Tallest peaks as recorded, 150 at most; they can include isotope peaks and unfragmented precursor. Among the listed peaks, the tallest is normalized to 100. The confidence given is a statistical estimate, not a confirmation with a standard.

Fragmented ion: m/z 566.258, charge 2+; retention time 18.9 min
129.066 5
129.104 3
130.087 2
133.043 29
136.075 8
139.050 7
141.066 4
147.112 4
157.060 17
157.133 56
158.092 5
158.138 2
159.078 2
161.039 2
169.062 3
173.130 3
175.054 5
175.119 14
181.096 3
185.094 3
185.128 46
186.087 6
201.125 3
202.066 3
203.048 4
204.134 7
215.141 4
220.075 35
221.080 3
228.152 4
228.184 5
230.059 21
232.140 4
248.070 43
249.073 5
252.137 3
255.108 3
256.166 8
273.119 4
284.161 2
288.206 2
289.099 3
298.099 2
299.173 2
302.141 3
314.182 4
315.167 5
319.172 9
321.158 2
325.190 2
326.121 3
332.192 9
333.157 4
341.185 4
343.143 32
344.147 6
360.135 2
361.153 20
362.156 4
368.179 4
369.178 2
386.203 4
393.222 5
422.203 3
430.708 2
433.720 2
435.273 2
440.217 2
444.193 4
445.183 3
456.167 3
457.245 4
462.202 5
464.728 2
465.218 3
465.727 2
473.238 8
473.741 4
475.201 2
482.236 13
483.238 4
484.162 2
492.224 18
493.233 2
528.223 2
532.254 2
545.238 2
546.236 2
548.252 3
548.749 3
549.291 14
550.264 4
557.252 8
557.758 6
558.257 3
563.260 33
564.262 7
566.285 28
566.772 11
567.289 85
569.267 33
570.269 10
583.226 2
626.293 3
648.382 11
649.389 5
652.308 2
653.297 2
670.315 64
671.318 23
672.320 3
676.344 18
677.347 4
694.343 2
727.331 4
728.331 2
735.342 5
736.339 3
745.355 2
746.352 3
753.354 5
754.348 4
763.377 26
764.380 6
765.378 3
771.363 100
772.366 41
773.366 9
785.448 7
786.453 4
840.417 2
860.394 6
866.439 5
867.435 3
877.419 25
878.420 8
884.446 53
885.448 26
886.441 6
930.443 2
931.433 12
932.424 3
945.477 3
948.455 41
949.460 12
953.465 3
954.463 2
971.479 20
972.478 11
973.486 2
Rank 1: C(cam)SLTTSYSGR (99%)
Modifications: carbamidomethylation on C1
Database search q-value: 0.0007
Measured neutral mass: 1130.501 Da
Specificity: one end was not made by the enzyme
Order not fixed by the main ion series: none
Interpreted peaks:
y1 175.12
y2 232.14
y3 319.17
y4 482.24
y5 569.27
y6 670.32
y7 771.36
y8 884.45
y9 971.48
b2 248.07
b3 361.15
b4 462.20
y1-NH3 158.09
y6-H2O 652.31
y7-H2O 753.35
y8-H2O 866.44
y8-H2O++ 433.72
y9-H2O 953.47
b2-H2O 230.06
b3-H2O 343.14
b4-H2O 444.19
b5-H2O 545.24
a1 133.04
a2 220.08
a3 333.16
parent-H2O++ 557.25
internal-SL-CO 173.13
internal-SL 201.13
Y immonium 136.08
a2 isotope 221.08
b2 isotope 249.07
b3-H2O isotope 344.15
b3 isotope 362.16
y4 isotope 483.24
parent-H2O++ isotope 557.76
parent-H2O++ 2nd isotope 558.26
y5 isotope 570.27
y6 isotope 671.32
y6 2nd isotope 672.32
y7 isotope 772.37
y7 2nd isotope 773.37
y8-H2O isotope 867.44
y8 isotope 885.45
y9-H2O isotope 954.46
y9 isotope 972.48
y9 2nd isotope 973.49

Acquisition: Origin (species): Equus caballus. Recorded for this sample: material: seminal plasma. enzyme=trypsin. Spectra were recorded on Q Exactive HF using HCD fragmentation.